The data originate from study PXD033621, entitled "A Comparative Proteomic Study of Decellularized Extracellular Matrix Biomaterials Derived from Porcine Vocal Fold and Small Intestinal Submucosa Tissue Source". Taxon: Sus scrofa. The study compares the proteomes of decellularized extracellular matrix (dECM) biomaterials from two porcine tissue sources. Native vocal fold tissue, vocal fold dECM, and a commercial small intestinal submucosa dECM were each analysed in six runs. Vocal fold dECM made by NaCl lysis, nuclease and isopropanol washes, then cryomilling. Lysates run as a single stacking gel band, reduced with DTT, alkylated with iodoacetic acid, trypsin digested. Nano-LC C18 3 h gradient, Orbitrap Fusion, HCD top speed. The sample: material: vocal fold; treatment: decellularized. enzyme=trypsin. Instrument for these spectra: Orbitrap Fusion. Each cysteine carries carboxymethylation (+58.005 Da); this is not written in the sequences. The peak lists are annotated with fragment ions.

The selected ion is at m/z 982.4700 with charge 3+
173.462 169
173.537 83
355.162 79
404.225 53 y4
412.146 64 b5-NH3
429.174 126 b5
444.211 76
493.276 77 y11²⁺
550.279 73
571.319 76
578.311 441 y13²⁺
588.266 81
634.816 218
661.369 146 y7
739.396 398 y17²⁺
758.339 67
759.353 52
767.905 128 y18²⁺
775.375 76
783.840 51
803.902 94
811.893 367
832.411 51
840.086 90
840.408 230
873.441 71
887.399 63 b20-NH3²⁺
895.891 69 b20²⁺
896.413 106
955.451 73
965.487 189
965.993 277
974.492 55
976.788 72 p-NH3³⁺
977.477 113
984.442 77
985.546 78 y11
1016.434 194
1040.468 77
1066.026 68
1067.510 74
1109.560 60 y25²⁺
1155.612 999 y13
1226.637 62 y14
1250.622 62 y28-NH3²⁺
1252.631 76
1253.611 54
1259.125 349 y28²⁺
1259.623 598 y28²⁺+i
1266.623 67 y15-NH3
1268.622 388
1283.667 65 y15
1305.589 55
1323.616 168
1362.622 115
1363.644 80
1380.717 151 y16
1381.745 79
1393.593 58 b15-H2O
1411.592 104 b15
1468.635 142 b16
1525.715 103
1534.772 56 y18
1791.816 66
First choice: GDAGQP[+15.9949]GEKGSP[+15.9949]GP[+15.9949]QGPPGAP[+15.9949]GPGGISGITGAR, 0.30
Neutral mass: 2944.388 Da